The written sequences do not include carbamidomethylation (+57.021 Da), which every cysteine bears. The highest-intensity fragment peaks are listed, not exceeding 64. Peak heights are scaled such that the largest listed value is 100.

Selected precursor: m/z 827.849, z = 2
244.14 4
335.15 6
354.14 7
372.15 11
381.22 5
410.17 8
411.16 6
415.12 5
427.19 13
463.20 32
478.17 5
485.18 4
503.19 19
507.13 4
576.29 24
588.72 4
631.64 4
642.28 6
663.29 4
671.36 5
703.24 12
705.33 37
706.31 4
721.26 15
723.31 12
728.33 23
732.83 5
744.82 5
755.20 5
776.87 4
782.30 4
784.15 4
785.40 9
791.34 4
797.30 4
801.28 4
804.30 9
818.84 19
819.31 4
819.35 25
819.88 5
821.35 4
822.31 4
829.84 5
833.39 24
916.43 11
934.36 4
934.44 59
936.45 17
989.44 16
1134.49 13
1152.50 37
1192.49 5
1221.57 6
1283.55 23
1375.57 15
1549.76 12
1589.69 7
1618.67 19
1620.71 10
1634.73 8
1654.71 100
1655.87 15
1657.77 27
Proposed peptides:
1. GDSQM[Oxidation]WTQEIQCR 99%
PTMs: oxidation on M5; Formula: C66H103N21O25S2; Cleavages seen: 6 of 12; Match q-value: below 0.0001; Stretches of unproven order: G1-W6, C12-R13
Marked peaks: 335.15 -> y(2), 463.20 -> y(3), 576.29 -> y(4), 703.24 -> b(6)-H2O, 705.33 -> y(5), 721.26 -> b(6), 732.83 -> y(11)-H2O 2+, 804.30 -> b(7)-H2O, 818.84 -> p-H2O 2+, 819.35 -> p-H2O 2+ 13C, 822.31 -> b(7), 833.39 -> y(6), 916.43 -> y(7)-H2O, 934.44 -> y(7), 1192.49 -> b(10)

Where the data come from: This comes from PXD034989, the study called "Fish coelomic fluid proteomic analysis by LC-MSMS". The study characterises the proteome of rainbow trout coelomic fluid and looks for proteins that explain why salmonid eggs stay viable after ovulation. Coelomic fluid from three salmonid species was compared with ovarian fluid from non-salmonid fishes. Rainbow trout coelomic fluid was also fractionated by gel filtration and anion exchange, and the fractions that preserved egg viability were analysed. Digestion protease: trypsin. Which instrument? timsTOF Pro.